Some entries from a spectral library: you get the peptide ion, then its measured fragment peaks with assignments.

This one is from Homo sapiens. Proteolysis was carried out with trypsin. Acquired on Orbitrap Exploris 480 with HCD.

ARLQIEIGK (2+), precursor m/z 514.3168
[120.08,16]
[126.06,7]
[127.09,10]
[129.10,55] = y1-H2O
[130.09,20] = y1-NH3
[136.08,100]
[141.10,9]
[147.11,24] = y1
[155.08,7]
[166.06,9]
[169.10,10]
[175.12,34]
[183.15,12]
[186.12,15] = y2-H2O
[187.11,5] = y2-NH3
[199.18,5]
[204.13,55] = y2
[207.12,10]
[211.12,7] = b2-NH3
[224.62,9]
[225.10,15]
[228.48,9]
[233.13,12]
[235.12,16]
[253.09,11]
[255.64,7]
[268.14,19]
[272.17,8]
[273.13,7]
[285.17,21]
[292.10,7]
[298.14,6]
[301.13,8]
[310.11,9]
[317.22,16] = y3
[377.72,7]
[385.23,7]
[395.21,10]
[396.20,17]
[400.70,5]
[409.21,13]
[413.23,44]
[423.20,5]
[445.25,7]
[449.22,5]
[457.73,28]
[459.25,15]
[469.29,15] = b4
[497.75,5]
[506.26,19]
[554.38,11] = a5
[554.79,13]
[580.32,5]
[582.37,19] = b5
[663.32,9]
[680.36,5]
[683.42,18] = a6
[711.42,93] = b6
[796.51,14] = a7
[824.51,19] = b7
[853.54,5]
[881.52,21] = b8
[899.54,9]
[932.39,5]
Est. probability: 0.99